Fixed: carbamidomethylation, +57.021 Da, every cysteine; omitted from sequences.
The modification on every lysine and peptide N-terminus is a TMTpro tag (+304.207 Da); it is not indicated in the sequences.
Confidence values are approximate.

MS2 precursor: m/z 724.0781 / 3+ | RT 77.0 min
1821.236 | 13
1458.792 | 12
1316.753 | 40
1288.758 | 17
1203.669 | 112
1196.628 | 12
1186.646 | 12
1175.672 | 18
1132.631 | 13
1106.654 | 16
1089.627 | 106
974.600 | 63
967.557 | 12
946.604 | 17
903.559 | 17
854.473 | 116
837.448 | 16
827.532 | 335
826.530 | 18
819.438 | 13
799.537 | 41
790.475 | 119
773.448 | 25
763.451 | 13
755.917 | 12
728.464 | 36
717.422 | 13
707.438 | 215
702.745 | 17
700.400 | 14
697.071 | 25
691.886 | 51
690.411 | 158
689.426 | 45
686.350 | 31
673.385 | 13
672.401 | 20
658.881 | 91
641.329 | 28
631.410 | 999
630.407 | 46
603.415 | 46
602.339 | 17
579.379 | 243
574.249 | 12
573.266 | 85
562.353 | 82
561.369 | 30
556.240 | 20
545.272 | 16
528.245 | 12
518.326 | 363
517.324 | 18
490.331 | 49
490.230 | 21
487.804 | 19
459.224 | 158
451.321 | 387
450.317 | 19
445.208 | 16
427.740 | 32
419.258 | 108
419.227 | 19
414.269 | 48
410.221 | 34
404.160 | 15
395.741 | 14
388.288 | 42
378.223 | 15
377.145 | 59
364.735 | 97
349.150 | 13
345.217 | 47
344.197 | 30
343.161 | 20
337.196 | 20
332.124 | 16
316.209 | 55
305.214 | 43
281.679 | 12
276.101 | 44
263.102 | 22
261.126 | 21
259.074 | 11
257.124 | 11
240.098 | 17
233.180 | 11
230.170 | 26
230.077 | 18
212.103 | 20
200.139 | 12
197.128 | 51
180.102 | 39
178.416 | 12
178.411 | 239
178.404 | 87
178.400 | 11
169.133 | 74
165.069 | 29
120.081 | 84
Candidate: NVLPVFDNLM(+15.99)QQK (confidence 0.99)
Modified residues: oxidation on M10 | Explained intensity: 76% | Bonds covered: 12 of 12 | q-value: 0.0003 | Neutral mass: 2169.212 Da | Peptide ends: one end was not made by the enzyme | Residues whose order the peaks leave open: none
Annotated peaks: 120.081 is Imm-F; 169.133 is PV-CO internal; 197.128 is PV internal; 230.077 is DN internal; 257.124 is QQ internal; 261.126 is LM(+15.99) internal; 263.102 is FD internal; 276.101 is M(+15.99)Q internal; 281.679 is y2-NH3++; 305.214 is whole tag; 343.161 is DNL internal; 344.197 is PVF internal; 377.145 is FDN internal; 395.741 is y4-CH4SO++; 404.160 is M(+15.99)QQ internal; 419.227 is y4-NH3++; 419.258 is b1; 427.740 is y4++; 451.321 is y1; 459.224 is PVFD internal; 490.230 is FDNL internal; 490.331 is a2; 518.326 is b2; 561.369 is y2-H2O; 562.353 is y2-NH3; 573.266 is PVFDN internal; 579.379 is y2; 603.415 is a3; 631.410 is b3; 686.350 is PVFDNL internal; 689.426 is y3-H2O; 690.411 is y3-NH3; 702.745 is parent-CH4SO+++; 707.438 is y3; 728.464 is b4; 790.475 is y4-CH4SO; 799.537 is a5; 827.532 is b5; 837.448 is y4-NH3; 854.473 is y4; 903.559 is y5-CH4SO; 946.604 is a6; 967.557 is y5; 974.600 is b6; 1089.627 is b7; 1132.631 is y7-CH4SO; 1175.672 is a8; 1186.646 is b8-NH3; 1196.628 is y7; 1203.669 is b8; 1288.758 is a9; 1316.753 is b9

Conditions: Species of origin: Homo sapiens. Recorded for this sample: strain: HCT116; material: cell lysate; extract: soluble fraction after 48-58 °C heat gradient; multiplexed treatments: water control, O-acetyl-ADP-ribose, ADP-ribose, nicotinamide, NAD, AMP (1 mM each). Proteins were subjected to digestion with trypsin. Fragmentation by HCD; spectra measured on Orbitrap Fusion Lumos.